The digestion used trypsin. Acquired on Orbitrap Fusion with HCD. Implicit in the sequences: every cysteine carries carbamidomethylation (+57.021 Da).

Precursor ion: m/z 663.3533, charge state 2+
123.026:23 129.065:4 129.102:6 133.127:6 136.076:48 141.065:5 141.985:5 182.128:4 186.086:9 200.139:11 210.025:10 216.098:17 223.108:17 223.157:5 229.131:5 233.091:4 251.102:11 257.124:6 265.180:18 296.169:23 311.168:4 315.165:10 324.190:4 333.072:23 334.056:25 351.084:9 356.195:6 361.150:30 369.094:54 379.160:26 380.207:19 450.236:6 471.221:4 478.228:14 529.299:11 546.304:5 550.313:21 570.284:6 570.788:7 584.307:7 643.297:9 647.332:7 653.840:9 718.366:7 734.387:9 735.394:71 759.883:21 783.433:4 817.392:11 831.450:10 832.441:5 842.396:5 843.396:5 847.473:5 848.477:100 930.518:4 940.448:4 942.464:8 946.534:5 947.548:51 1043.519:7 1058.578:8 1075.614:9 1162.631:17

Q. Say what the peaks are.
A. 848.477 is y8, 735.394 is y7, 947.548 is y9, 136.076 is immonium Y, 361.150 is b3-18, 379.160 is b3, 550.313 is y5, 380.207 is y3, 265.180 is y2, 223.108 is a2, 1162.631 is y11, 216.098 is internal SQ, 478.228 is b4, 529.299 is y10-18^2, 251.102 is b2, 315.165 is internal SQV, 831.450 is y8-17, 1075.614 is y10, 186.086 is internal AN, 1058.578 is y10-17, 718.366 is y7-17, 1043.519 is b10-18, 647.332 is y6-17, 133.127 is y1-18, 450.236 is a4, 356.195 is internal LANG, 930.518 is y9-17, 233.091 is b2-18

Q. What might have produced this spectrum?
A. YSQVLANGLDNK[Label:2H(4)]
Confidence: 0.99

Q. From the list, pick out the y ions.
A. y2, y3, y5, y7, y8, y9, y10 and y11.

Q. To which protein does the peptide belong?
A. Small ribosomal subunit protein uS13 (RPS18, P62269), residues 95 to 106.